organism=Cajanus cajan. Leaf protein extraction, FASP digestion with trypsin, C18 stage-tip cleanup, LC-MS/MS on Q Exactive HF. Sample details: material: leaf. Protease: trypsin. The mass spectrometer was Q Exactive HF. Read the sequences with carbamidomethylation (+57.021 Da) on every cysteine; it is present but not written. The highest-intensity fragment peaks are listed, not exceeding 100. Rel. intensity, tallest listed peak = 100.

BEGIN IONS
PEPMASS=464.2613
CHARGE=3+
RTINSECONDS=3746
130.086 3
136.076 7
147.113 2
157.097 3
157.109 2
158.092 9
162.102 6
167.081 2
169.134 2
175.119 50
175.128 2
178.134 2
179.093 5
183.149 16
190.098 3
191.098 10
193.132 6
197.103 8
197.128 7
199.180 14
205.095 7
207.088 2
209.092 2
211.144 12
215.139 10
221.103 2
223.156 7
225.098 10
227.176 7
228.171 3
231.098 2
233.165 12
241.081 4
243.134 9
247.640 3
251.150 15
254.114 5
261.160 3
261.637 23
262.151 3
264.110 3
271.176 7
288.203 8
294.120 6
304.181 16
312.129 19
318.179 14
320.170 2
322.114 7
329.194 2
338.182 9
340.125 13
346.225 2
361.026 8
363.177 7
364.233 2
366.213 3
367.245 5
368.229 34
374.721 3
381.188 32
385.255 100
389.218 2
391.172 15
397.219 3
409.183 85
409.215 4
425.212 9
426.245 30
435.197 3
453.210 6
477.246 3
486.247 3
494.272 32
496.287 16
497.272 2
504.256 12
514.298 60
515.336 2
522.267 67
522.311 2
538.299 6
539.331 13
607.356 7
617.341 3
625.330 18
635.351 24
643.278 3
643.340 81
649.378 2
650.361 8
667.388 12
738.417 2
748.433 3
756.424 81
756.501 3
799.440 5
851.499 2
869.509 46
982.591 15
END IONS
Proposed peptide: PSSHLLLEEPIR
Probability correct: 99%
Other possibilities: n/a
Mods: none
Calculated mass: 1389.7616 Da
Matched intensity: 80%
Cleavages seen: 8 of 11
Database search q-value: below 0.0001
Precursor neutral mass: 1389.762 Da
Order not fixed by the main ion series: P1-H4
Peaks accounted for: {"175.119": "y1 +R", "288.203": "y2 +I", "385.255": "y3 +P", "193.132": "y3++", "514.298": "y4 +E", "643.340": "y5 +E", "756.424": "y6 +L", "869.509": "y7 +L", "982.591": "y8 +L", "409.183": "b4", "205.095": "b4++", "522.267": "b5 +L", "261.637": "b5++", "635.351": "b6 +L", "318.179": "b6++", "748.433": "b7 +L", "374.721": "b7++", "157.109": "y1-H2O", "158.092": "y1-NH3", "271.176": "y2-NH3", "367.245": "y3-H2O", "368.229": "y3-NH3", "496.287": "y4-H2O", "497.272": "y4-NH3", "625.330": "y5-H2O", "738.417": "y6-H2O", "851.499": "y7-H2O", "167.081": "b2-H2O", "254.114": "b3-H2O", "391.172": "b4-H2O", "504.256": "b5-H2O", "617.341": "b6-H2O", "157.097": "a2", "381.188": "a4", "494.272": "a5", "607.356": "a6", "183.149": "int. PI-CO", "197.103": "int. SH-CO", "199.180": "int. LL-CO", "207.088": "int. SH-H2O", "211.144": "int. PI", "215.139": "int. LE-CO", "223.156": "int. HL-CO", "225.098": "int. SH", "227.176": "int. LL", "243.134": "int. LE", "251.150": "int. HL", "294.120": "int. SSH-H2O", "312.129": "int. SSH", "320.170": "int. SHL-H2O", "338.182": "int. SHL", "364.233": "int. HLL", "425.212": "int. SSHL"}